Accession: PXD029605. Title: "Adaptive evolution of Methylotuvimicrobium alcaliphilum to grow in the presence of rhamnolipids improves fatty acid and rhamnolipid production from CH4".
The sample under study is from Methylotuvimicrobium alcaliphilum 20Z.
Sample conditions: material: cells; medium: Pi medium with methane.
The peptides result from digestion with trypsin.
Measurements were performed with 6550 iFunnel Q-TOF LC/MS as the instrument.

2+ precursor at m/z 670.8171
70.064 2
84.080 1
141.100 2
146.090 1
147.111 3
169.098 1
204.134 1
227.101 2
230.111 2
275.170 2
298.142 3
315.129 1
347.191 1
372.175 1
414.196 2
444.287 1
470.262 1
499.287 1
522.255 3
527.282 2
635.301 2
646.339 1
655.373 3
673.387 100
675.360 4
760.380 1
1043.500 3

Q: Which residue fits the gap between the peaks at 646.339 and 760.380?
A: For a gap of 114.041, the match is asparagine (N), with residue mass 114.043.

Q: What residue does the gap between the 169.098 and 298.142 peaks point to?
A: Subtraction gives 129.044, which matches the residue mass of glutamate (E) (129.043).

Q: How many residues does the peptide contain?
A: Residue count: 13.

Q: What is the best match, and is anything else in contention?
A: APEPADNPTTAEK - 99%

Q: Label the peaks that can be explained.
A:
- imm P, 70.064
- imm K-NH3, 84.080
- a2, 141.100
- y1, 147.111
- b2, 169.098
- b3, 298.142
- y3, 347.191
- y7-NH3++, 372.175
- y10++, 522.255
- y12++, 635.301
- y6, 646.339
- y7, 760.380
- y10, 1043.500

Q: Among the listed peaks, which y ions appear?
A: y1, y3, y6, y7, y10 and y12.